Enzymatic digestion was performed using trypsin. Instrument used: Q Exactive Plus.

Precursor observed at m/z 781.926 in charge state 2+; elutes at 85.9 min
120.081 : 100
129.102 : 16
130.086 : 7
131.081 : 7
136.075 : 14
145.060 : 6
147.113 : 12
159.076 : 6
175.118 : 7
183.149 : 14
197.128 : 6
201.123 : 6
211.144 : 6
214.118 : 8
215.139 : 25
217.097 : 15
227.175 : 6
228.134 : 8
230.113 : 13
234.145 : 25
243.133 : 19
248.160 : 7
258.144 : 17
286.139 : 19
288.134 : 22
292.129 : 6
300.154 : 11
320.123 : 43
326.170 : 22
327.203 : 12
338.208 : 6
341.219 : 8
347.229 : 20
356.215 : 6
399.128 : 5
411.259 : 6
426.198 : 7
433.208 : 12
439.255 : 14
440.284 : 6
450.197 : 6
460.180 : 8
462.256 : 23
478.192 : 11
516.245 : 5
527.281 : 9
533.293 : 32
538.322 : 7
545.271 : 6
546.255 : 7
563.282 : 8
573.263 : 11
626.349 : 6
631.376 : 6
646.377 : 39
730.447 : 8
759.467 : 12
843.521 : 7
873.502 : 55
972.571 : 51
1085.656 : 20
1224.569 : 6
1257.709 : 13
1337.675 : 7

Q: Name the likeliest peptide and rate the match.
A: GTFD(cam)LVNILADLSK
Match confidence: 90%

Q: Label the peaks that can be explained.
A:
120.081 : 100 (imm F)
129.102 : 16 (y1-H2O+)
130.086 : 7 (y1-NH3+)
131.081 : 7 (a2+)
136.075 : 14 (none)
145.060 : 6 (none)
147.113 : 12 (y1+)
159.076 : 6 (b2+)
175.118 : 7 (none)
183.149 : 14 (none)
197.128 : 6 (none)
201.123 : 6 (int LS)
211.144 : 6 (none)
214.118 : 8 (int VN)
215.139 : 25 (none)
217.097 : 15 (none)
227.175 : 6 (int IL)
228.134 : 8 (int NI)
230.113 : 13 (none)
234.145 : 25 (y2+)
243.133 : 19 (none)
248.160 : 7 (none)
258.144 : 17 (int D(cam)L-CO)
286.139 : 19 (int D(cam)L)
288.134 : 22 (b3-H2O+)
292.129 : 6 (int FD(cam)-CO)
300.154 : 11 (int LAD)
320.123 : 43 (int FD(cam))
326.170 : 22 (none)
327.203 : 12 (int LVN)
338.208 : 6 (none)
341.219 : 8 (int NIL)
347.229 : 20 (y3+)
356.215 : 6 (none)
399.128 : 5 (none)
411.259 : 6 (none)
426.198 : 7 (none)
433.208 : 12 (int FD(cam)L)
439.255 : 14 (none)
440.284 : 6 (int LVNI)
450.197 : 6 (a4+)
460.180 : 8 (b4-H2O+)
462.256 : 23 (y4+)
478.192 : 11 (b4+)
516.245 : 5 (none)
527.281 : 9 (none)
533.293 : 32 (y5+)
538.322 : 7 (none)
545.271 : 6 (none)
546.255 : 7 (none)
563.282 : 8 (none)
573.263 : 11 (b5-H2O+)
626.349 : 6 (none)
631.376 : 6 (none)
646.377 : 39 (y6+)
730.447 : 8 (none)
759.467 : 12 (y7+)
843.521 : 7 (none)
873.502 : 55 (y8+)
972.571 : 51 (y9+)
1085.656 : 20 (y10+)
1224.569 : 6 (none)
1257.709 : 13 (y11+)
1337.675 : 7 (none)

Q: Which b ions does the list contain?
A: b2 and b4.

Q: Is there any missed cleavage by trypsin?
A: None.